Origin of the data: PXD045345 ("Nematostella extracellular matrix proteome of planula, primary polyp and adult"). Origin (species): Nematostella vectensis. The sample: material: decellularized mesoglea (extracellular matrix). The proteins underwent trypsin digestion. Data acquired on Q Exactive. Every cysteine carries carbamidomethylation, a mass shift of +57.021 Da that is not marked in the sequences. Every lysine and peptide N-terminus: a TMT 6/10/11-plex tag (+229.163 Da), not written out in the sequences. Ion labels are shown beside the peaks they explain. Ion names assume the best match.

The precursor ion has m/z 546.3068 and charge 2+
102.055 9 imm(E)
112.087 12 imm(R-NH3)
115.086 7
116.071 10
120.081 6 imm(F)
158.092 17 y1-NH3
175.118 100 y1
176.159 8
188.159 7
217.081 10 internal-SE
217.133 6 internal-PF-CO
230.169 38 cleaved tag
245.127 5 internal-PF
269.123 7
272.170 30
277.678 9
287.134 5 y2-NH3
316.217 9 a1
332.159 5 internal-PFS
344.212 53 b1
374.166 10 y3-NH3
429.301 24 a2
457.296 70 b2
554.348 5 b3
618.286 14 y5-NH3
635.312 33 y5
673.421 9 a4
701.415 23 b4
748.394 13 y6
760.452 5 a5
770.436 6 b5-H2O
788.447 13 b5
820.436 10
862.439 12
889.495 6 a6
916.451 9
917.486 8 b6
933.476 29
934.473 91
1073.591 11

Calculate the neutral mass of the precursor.
1090.599 Da, i.e. (m/z − 1.00728) × 2.

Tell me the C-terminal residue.
R, arginine.

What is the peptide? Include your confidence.
NLPFSER
ID confidence: 99%

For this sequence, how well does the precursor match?
The m/z calculates to 546.3060, so the error is +1.5 ppm.